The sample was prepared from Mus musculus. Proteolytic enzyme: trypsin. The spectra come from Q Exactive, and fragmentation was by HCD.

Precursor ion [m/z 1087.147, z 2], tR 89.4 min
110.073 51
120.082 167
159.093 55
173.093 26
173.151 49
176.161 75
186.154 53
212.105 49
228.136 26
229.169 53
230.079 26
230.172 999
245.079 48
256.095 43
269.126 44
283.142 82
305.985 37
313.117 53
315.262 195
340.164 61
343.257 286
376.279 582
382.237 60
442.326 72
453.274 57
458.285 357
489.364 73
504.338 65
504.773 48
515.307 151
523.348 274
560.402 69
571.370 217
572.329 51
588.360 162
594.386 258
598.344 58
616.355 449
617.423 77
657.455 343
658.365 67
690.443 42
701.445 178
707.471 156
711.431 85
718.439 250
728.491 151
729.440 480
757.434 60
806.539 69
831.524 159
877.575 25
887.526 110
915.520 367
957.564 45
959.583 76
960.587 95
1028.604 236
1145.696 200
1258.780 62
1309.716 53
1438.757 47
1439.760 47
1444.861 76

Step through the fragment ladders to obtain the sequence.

From precursor m/z 1087.147 and charge 2+, the neutral mass comes to 2172.279 Da.

The y series is read from the C-terminus and starts from water plus a proton (19.018):
y1 376.279: +357.261 = K(+229.16)
y2 523.348: +147.069 = F
y3 594.386: +71.038 = A
y4 707.471: +113.085 = L/I
y5 806.539: +99.068 = V
y6 877.575: +71.036 = A
y 1145.696: +268.121 = a stretch of undetermined residues
y 1258.780: +113.084 = L/I
y 1444.861: +186.081 = W
Spacing between the final y ion and MH+: 728.43 = a stretch of undetermined residues

With a proton (1.007) as the starting point, the b ladder from the N-terminus reads:
b1 343.257: +342.250 = L/I with the terminal +229.16
b2 458.285: +115.028 = D
b3 515.307: +57.022 = G
b4 616.355: +101.048 = T
b5 729.440: +113.085 = L/I
b6 915.520: +186.080 = W
b7 1028.604: +113.084 = L/I

Reading, N- to C-terminus: (+229.16)-LDGTLWL{268.121}AVLAFK(+229.16) (unresolved stretches are given as masses). Read L as L or I.

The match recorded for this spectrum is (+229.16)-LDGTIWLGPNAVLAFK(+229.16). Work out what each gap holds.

268.121 Da is GPN, whose residues add up to 268.117.
Peptide mass: 2172.271 Da (calculated).

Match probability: 99%
Labelled peaks: 230.17 is tag ion, 376.28 is y1, 729.44 is b5, 616.36 is b4, 915.52 is b6, 458.29 is b2, 343.26 is b1, 523.35 is y2, 594.39 is y3, 1028.60 is b7, 1145.70 is y9, 315.26 is a1, 701.45 is a5, 120.08 is F immonium, 588.36 is a4, 707.47 is y4, 515.31 is b3, 887.53 is a6, 711.43 is b5-H2O, 283.14 is internal PNA, 1444.86 is y11, 806.54 is y5, 1258.78 is y10, 340.16 is internal GPNA, 598.34 is b4-H2O, 159.09 is W immonium, 212.11 is internal PN, 269.13 is internal GPN, 690.44 is y4-NH3, 877.58 is y6
Likely interfering peptide: (+229.16)-IVEFLQSFDEITAM(+15.99)TGDGVNDAPALK(+229.16) [z=3] - 442.33 is b2, 489.36 is y2, 560.40 is y3, 571.37 is b3, 657.46 is y4, 718.44 is b4, 728.49 is y5, 831.52 is b5, 957.56 is y7, 959.58 is b6